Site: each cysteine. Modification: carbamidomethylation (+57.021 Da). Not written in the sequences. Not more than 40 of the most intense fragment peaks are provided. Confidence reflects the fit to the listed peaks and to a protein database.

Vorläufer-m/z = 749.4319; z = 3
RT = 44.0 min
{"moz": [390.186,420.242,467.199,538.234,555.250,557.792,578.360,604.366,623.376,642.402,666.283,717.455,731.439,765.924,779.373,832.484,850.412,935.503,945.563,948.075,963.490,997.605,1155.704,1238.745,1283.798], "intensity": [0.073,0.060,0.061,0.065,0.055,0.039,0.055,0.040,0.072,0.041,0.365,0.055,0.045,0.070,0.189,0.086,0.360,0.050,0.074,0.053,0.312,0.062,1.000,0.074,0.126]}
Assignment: HDVDAQIALKPLIDLALSVSK - confident
PTMs: none
Molecular formula: C101H172N26O31
Calculated mass: 2245.2682 Da
Matched intensity: 90%
Measured neutral mass: 2245.274 Da
Peak labels:
390.19,b7^2
420.24,y4
538.23,b5
578.36,y11^2
604.37,y6
623.38,int(PLIDLA)
642.40,y12^2
666.28,b6
717.46,y7
779.37,b7
832.48,y8
850.41,b8
935.50,a9
945.56,y9
948.08,y18^2
963.49,b9
997.61,y19^2
1155.70,y11
1283.80,y12

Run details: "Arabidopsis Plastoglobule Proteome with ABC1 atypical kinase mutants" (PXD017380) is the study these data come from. Sample: Arabidopsis thaliana. Recorded for this sample: strain: Col-0; time: 2.5 weeks growth; medium: soil, 16 hour photoperiod. Digestion was done with trypsin. The mass spectrometer used for acquisition was Q Exactive.